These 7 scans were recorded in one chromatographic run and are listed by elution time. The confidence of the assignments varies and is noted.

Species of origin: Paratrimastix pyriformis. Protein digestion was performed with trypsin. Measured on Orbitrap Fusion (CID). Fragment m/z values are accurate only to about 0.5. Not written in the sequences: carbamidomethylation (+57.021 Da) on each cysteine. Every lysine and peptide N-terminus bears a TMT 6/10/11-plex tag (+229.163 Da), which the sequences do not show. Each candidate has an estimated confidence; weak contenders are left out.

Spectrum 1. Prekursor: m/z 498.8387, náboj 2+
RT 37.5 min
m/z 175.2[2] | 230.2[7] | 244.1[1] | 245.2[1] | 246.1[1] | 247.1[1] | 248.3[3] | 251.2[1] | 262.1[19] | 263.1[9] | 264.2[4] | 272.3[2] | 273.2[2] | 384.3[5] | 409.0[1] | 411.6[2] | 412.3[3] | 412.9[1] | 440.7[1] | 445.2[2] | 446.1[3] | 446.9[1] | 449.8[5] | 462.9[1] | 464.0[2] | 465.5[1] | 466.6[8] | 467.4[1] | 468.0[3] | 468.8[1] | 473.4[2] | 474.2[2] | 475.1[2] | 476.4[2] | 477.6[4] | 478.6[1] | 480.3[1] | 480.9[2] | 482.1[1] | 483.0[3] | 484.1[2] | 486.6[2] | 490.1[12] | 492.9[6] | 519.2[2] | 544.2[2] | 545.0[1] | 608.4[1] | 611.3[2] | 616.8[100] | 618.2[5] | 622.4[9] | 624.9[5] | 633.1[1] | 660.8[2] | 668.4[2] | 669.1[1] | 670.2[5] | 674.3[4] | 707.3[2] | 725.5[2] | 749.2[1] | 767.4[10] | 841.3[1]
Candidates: unknown

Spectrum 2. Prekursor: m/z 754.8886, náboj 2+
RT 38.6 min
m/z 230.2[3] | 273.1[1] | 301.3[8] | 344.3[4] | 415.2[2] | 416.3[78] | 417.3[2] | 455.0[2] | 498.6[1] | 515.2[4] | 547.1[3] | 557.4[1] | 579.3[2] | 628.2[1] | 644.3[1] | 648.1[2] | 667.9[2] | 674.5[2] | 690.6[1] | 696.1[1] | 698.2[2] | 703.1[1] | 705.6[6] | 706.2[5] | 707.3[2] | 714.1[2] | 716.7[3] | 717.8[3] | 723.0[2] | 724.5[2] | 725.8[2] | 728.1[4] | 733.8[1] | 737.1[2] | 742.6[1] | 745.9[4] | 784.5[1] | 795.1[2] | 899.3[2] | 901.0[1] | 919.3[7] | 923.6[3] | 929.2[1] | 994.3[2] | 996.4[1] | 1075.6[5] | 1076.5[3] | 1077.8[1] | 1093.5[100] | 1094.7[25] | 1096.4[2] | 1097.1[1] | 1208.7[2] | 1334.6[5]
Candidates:
1. ADPPGQQAPQDR 90%
Bonds covered: 6 of 11
Source protein: Uncharacterized protein (PAPYR_1910, A0ABQ8URL2)
Organism: Paratrimastix pyriformis
Assigned peaks:
mz,ion
301.3,b1
416.3,b2
417.3,b2 13C
515.2,y4
547.1,y10 2+
745.9,prec-H2O 2+
899.3,y8
923.6,b7
1075.6,y10-H2O
1093.5,y10
1208.7,y11
1334.6,b11

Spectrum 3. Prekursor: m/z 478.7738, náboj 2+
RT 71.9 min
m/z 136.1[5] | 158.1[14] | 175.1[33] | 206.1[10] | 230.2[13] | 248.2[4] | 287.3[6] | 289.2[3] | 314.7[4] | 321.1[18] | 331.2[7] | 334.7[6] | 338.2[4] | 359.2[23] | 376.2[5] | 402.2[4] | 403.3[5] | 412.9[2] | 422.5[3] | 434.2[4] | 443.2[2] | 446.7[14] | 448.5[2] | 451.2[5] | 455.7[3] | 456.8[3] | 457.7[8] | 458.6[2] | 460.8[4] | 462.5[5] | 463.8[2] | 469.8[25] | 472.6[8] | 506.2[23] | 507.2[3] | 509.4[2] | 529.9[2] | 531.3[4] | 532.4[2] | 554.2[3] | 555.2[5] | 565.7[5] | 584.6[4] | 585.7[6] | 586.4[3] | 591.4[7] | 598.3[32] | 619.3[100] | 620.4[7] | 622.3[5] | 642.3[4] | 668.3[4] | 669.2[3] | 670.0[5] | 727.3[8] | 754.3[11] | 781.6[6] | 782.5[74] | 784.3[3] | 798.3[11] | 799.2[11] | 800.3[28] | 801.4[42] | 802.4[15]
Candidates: unknown

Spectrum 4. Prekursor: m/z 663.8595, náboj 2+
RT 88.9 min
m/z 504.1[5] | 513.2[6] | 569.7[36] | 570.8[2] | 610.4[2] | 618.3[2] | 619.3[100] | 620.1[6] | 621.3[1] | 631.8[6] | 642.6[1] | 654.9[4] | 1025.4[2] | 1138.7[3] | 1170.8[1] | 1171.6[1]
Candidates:
1. YQSSTASALVA 60%
Assigned peaks:
mz,ion
504.1,b2-NH3
513.2,y6-H2O
654.9,prec-H2O 2+
1025.4,b8
1138.7,b9

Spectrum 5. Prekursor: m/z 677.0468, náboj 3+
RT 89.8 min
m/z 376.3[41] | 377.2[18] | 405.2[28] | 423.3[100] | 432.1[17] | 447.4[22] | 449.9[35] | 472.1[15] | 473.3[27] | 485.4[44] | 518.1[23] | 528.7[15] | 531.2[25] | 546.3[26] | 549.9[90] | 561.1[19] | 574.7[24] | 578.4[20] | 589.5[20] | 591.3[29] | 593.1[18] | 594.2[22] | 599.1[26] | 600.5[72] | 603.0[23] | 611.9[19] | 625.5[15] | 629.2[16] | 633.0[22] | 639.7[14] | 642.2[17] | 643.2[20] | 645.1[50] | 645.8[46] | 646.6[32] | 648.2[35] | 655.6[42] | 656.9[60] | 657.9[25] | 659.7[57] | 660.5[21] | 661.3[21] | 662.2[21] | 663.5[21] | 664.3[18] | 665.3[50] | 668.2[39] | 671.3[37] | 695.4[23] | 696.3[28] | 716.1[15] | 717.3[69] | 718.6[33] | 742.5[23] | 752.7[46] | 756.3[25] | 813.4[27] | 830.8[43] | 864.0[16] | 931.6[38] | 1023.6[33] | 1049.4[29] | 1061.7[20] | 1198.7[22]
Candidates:
1. RLEAAQAETLAQLTER 90%
Bonds covered: 6 of 15
Source protein: DUF2428 domain-containing protein (PAPYR_1217, A0ABQ8UUE0)
Organism: Paratrimastix pyriformis
Assigned peaks:
mz,ion
405.2,y3
449.9,b6 2+
485.4,b7 2+
518.1,y4
531.2,y9 2+
549.9,b8 2+
600.5,a3 or b9 2+
656.9,b10 2+
671.3,prec-H2O 3+
717.3,y6
742.5,a5
931.6,y8

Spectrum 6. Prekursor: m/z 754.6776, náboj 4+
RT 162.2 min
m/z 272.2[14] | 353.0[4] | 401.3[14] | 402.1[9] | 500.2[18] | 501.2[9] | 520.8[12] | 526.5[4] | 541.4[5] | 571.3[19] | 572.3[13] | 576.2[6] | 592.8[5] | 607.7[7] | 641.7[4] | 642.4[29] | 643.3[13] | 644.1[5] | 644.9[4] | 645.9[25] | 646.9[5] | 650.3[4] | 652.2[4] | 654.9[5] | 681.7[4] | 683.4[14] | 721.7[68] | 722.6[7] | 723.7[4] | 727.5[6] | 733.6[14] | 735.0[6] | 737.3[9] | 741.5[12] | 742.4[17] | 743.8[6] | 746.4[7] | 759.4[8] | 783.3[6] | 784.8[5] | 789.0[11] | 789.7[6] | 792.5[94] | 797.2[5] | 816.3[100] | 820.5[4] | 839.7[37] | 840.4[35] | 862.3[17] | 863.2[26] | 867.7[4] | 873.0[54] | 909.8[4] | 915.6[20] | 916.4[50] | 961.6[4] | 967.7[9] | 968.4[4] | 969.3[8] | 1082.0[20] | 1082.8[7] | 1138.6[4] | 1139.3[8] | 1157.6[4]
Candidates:
1. IRDLHDPSLQTAFPLLDLVAAVEPR 95%
Bonds covered: 11 of 24
Source protein: Actin binding protein (PAPYR_5280, A0ABQ8UHQ0)
Organism: Paratrimastix pyriformis
Assigned peaks:
mz,ion
272.2,y2
401.3,y3
500.2,y4
571.3,y5
642.4,y6
643.3,y6 13C
683.4,b16 3+
721.7,b17 3+
727.5,b4
741.5,y7
759.4,b18 3+
789.0,b12 2+
792.5,b19 3+
839.7,b21 3+
862.3,b13 2+ or y16-NH3 2+
915.6,b23 3+
967.7,b15 2+
1082.0,b17 2+

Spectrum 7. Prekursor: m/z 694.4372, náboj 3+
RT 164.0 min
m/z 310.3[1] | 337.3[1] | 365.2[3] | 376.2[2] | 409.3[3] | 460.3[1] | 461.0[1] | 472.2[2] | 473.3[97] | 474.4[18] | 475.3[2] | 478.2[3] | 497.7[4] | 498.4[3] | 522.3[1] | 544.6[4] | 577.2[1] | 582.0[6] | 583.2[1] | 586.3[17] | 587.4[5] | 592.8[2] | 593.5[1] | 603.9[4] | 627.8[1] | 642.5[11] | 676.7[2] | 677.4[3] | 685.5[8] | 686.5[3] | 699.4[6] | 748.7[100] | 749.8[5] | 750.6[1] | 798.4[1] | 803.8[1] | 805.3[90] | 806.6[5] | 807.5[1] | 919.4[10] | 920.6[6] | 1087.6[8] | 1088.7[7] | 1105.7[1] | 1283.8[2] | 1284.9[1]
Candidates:
1. ELDPLKIQRGPK 30%
Assigned peaks:
mz,ion
473.3,y2
474.4,y2 13C
642.5,y7 2+
699.4,y8 2+
805.3,b10 2+ or y10 2+